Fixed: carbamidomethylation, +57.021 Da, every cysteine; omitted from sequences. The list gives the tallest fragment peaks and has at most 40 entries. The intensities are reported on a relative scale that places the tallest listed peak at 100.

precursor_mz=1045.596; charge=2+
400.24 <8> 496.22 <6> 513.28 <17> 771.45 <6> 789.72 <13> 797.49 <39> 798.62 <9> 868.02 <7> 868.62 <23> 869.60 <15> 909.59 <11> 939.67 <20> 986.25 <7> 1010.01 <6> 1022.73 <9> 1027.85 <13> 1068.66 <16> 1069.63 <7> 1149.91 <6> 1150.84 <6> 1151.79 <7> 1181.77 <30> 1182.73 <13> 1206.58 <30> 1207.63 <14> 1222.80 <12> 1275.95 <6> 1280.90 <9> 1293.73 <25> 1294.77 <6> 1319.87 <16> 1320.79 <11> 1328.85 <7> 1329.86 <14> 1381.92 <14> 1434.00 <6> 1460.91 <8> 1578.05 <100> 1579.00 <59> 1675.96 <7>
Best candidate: NGDLIPVTVIEAAPNVVLQK (probable)
Mods: none
Formula: C94H160N24O29
Theoretical neutral mass: 2089.1783 Da
Share of listed intensity explained: 74%
Bonds covered: 9 of 19
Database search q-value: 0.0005
Organism: Bacillus subtilis
Stretches of unproven order: N1-L4, P6-V7, P14-K20
Peak labels: y15 = 1578.05, y15 13C = 1579.00, y7 = 797.49, y11 = 1181.77, b13 = 1293.73, y8 = 868.62, y9 = 939.67, b5 = 513.28, y10 = 1068.66, y8 13C = 869.60, y13 = 1381.92, y15++ = 789.72, y11 13C = 1182.73, b12 = 1222.80, b9 = 909.59, b10 = 1022.73, y7 13C = 798.62, y12 = 1280.90, b4 = 400.24, b11 = 1151.79, y10 13C = 1069.63, b5-NH3 = 496.22, b13-H2O = 1275.95, b13 13C = 1294.77

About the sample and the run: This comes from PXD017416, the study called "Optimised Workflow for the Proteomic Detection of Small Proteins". The origin of the sample is Bacillus subtilis subsp. subtilis str. 168. The sample: strain: 168 trp+; material: cells (intracellular proteins); extract: Lys-C digest; method: LTQ Orbitrap Elite, CID. The technique used to fragment the peptides was CID. MS2 resolution: low (0.5 m/z tolerance).